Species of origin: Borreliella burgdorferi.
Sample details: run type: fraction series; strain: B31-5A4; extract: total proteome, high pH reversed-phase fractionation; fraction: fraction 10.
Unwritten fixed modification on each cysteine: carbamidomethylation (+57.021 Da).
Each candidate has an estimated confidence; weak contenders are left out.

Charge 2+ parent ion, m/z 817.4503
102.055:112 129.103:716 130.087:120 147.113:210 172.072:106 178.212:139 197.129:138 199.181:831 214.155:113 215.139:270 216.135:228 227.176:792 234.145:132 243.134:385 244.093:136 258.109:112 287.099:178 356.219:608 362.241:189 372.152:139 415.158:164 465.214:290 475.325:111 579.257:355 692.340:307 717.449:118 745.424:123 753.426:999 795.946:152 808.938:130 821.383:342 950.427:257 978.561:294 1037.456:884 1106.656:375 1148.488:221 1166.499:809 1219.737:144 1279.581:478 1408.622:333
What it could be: unidentified
Measured neutral mass: 1632.886 Da